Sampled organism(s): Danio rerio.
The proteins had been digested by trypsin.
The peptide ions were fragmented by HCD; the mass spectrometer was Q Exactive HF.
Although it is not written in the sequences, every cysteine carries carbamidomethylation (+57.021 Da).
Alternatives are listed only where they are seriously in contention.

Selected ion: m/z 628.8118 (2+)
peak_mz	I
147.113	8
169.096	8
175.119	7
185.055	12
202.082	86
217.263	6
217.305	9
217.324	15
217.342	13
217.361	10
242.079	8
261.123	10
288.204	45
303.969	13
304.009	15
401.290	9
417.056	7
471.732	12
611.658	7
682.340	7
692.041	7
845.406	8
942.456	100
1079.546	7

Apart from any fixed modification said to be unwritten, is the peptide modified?
None to report.

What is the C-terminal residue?
K (lysine).

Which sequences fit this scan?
{"SNIPYFETSAK": "99%"}

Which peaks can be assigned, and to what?
  147.11 y1
  682.34 y6
  845.41 y7
  942.46 y8
  471.73 y8(2+)
  202.08 b2
  185.06 b2-NH3
  261.12 int PY

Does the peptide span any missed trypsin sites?
There are none.

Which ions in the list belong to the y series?
y1, y6, y7 and y8.

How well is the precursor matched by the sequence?
Calculation gives m/z 628.8115, hence an error of +0.5 ppm.